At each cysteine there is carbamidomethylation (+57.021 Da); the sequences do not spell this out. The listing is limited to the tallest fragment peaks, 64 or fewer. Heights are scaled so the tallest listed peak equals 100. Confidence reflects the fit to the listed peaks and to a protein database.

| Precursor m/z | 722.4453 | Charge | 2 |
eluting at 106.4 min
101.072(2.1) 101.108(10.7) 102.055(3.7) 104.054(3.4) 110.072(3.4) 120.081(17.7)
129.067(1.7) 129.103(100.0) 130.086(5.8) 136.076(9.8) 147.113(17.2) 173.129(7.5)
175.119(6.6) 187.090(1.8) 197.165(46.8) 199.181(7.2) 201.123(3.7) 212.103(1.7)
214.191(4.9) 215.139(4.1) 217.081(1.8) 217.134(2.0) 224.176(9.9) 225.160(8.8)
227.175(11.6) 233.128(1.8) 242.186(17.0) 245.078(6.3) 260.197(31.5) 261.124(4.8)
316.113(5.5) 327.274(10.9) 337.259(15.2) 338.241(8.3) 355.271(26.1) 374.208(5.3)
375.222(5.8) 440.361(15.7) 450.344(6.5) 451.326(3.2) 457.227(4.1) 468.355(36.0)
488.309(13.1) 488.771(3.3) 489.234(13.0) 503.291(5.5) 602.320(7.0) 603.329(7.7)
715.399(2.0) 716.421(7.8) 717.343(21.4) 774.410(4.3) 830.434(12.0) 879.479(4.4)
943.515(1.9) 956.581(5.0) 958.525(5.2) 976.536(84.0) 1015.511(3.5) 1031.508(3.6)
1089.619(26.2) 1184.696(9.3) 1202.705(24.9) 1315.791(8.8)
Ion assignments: y1 147.113; y2 260.197; y3 375.222; y4 488.309; y5 603.329; y6 716.421; y7 879.479; y8 976.536; y8^2 488.771; y9 1089.619; y10 1202.705; y11 1315.791; b2 242.186; b3 355.271; b4 468.355; b8 956.581; b10 1184.696; y1-18 129.103; y1-17 130.086; y8-18 958.525; b2-18 224.176; b2-17 225.160; b3-18 337.259; b3-17 338.241; b4-18 450.344; b4-17 451.326; a1 101.108; a2 214.191; a3 327.274; a4 440.361; int. LI-28 199.181; int. LI 227.175; int. PY-28 233.128; int. PY 261.124; int. LPY 374.208; int. LDLD 457.227; int. PYLD 489.234; int. PYLDL 602.320; int. PYLDLD 717.343; immonium Y 136.076
Peptide: KLILPYLDLDLK
Confidence: 50%
Other contenders: KLILPYLDIDLK (confidence 50%)

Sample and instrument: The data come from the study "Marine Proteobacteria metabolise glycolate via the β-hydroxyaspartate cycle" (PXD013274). The sample is from Paracoccus denitrificans PD1222. Sample conditions: strain: PD1222; material: cells; time: mid-exponential phase; extract: SDS lysate, tryptic peptides (SP3). The protein sample was treated with trypsin for digestion. Source instrument: Q Exactive.